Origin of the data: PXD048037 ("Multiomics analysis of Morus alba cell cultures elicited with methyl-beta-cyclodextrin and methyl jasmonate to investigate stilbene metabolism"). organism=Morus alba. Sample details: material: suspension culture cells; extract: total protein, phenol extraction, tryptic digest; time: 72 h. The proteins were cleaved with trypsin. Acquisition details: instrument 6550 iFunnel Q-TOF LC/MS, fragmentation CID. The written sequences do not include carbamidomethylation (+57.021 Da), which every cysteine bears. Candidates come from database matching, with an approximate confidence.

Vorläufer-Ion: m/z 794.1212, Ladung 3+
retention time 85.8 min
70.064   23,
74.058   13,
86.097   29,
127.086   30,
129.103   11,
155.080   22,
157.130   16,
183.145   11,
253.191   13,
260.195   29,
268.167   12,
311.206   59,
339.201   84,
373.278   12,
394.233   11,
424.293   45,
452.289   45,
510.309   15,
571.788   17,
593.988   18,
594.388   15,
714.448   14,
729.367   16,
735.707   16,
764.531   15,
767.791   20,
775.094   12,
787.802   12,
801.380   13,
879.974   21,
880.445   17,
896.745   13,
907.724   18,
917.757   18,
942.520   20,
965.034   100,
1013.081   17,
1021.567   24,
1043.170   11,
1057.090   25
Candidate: GPLAIGITSGASTPDKVVEDVLIK
Confidence: 90%
Cleavages seen: 7 of 23; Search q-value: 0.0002; Observed mass: 2379.342 Da; Residues the ladder does not order: G1-P2, G6-I7, T8-V21, I23-K24
Fragment ions: y19^2 965.034 | b4 339.201 | a4 311.206 | b5 452.289 | a5 424.293 | a2 127.086 | imm(L/I) 86.097 | y2 260.195 | y21^2 1057.090 | y20^2 1021.567 | imm(P) 70.064 | b2 155.080 | y17^2 879.974 | imm(T) 74.058 | y3 373.278 | b3 268.167 | y1-H2O 129.103